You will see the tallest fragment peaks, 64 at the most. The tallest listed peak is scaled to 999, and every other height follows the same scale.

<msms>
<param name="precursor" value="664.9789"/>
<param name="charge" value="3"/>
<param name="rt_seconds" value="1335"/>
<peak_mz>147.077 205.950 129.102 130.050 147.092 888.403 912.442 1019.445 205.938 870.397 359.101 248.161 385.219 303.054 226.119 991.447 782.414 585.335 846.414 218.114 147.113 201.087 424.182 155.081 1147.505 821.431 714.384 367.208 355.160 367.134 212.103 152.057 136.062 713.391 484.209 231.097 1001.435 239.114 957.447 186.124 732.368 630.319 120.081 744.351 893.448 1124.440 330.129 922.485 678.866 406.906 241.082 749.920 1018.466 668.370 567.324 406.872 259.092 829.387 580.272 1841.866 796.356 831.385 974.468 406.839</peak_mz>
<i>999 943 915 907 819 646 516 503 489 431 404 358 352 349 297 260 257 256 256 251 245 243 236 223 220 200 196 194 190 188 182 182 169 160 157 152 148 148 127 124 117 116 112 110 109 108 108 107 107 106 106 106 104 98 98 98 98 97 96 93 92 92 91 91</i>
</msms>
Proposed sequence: EESRLESGMQNM(ox)SIHTK
Reliability: very high, 99%
Runners-up: none
Monoisotopic mass: 1991.9041 Da | Observed mass: 1991.915 Da | Order not fixed by the main ion series: S3-E6, S13-I14
Fragment annotation: {"y1-H2O": 129.10, "y1": 147.11, "a2": 231.10, "b2-H2O": 241.08, "y2": 248.16, "b2": 259.09, "y3-H2O": 367.21, "y3": 385.22, "y5-H2O": 567.32, "y5": 585.34, "y6-CH4SO": 668.37, "y6": 732.37, "b6": 744.35, "y7-CH4SO": 782.41, "y7-NH3": 829.39, "b7": 831.39, "y7": 846.41, "b8-H2O": 870.40, "b8": 888.40, "y8-NH3": 957.45, "y8": 974.47, "a9": 991.45, "b9-H2O": 1001.44, "b9": 1019.45, "b10": 1147.51}

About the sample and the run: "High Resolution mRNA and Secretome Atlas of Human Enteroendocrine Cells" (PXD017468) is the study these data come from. The analysed material came from Homo sapiens. Peptides were generated by digestion with trypsin. Instrument = Q Exactive HF; fragmentation = HCD.